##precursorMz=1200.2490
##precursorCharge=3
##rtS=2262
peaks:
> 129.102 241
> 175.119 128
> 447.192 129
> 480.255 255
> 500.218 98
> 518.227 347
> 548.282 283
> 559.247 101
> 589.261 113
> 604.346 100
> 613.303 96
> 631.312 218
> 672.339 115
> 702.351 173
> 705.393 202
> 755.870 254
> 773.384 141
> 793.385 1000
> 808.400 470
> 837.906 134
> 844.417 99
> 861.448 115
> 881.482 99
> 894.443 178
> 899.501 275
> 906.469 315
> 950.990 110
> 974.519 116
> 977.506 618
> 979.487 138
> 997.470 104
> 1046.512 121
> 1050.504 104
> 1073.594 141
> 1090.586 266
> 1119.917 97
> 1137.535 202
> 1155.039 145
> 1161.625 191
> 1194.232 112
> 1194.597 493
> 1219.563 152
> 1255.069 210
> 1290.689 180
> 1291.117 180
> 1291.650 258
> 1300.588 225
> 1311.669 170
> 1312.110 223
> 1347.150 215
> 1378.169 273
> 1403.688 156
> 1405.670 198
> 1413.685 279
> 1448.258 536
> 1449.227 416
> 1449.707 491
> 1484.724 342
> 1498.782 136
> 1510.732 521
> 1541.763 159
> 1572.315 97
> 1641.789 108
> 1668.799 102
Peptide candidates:
1. TCIEALAAAC[+71.0371]GHTQSLHTNSLDEAIALPTDFSAR, probability 85%
Elemental formula: C152H244N44O53S2
Calculated mass: 3597.7192 Da
Protein: methylmalonyl-CoA mutase (Amuc_1983, B2UNS8)
Location: 339-372
Species: Akkermansia muciniphila
Observed mass: 3597.725 Da
Stretches of unproven order: T1-E4, G11-L16, H17-N19, S20-L21, P28-D30, F31-A33
Fragment assignments:
175.12 → y1+
447.19 → b4+
480.26 → y4+
500.22 → b5-H2O+
518.23 → b5+
613.30 → b6-H2O+
631.31 → b6+
702.35 → b7+
773.38 → b8+
793.39 → y7+
844.42 → b9+
906.47 → y8+
977.51 → y9+
979.49 → y18++
997.47 → b19++
1090.59 → y10+
1155.04 → b22++
1161.63 → y11+
1194.23 → p-H2O+++
1219.56 → b23++
1255.07 → b24++
1290.69 → y12+
1291.12 → y24++
1347.15 → b26++
1378.17 → y25++
1403.69 → b27++
1405.67 → y13+
1413.69 → y26++
1484.72 → y28++
1641.79 → b16+
1668.80 → b32-NH3++

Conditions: The sample is from Akkermansia muciniphila ATCC BAA-835. The sample: strain: MucT (ATCC BAA-835); material: cells; medium: basal medium; treatment: vehicle control; time: 21 h. Proteins were proteolysed with trypsin. Peptides were fragmented with HCD and the spectra were recorded on Orbitrap Exploris 480.